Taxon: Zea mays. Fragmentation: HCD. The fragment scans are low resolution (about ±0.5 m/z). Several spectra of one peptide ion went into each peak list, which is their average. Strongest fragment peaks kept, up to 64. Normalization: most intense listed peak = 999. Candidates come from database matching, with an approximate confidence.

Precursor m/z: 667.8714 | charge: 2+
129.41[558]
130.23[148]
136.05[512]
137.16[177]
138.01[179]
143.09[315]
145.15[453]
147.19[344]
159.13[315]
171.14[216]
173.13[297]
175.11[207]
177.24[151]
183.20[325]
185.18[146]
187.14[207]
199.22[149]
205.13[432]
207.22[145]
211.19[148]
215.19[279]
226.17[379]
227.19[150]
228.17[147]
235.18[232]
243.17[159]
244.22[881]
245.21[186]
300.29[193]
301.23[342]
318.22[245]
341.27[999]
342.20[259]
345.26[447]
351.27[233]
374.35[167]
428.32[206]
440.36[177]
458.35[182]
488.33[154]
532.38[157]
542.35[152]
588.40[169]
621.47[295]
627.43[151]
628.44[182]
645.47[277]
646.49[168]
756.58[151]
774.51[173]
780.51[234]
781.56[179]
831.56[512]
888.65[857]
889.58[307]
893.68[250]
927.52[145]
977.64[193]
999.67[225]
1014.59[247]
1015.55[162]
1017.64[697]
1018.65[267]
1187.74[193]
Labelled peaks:
136.05: imm(Y)
147.19: y1
177.24: a2
187.14: b2-H2O
205.13: b2
226.17: y2-H2O
244.22: y2
300.29: b3-H2O
318.22: b3
345.26: y3
440.36: y4-H2O
458.35: y4
621.47: y5
831.56: y7
888.65: y8
889.58: y8 iso1
1017.64: y9
1018.65: y9 iso1
1187.74: y11
Rank 1: FGIEGPIYLTPK (firm, 99%)
PTMs: none
Formula: C65H99N13O17
Bonds covered: 10 of 11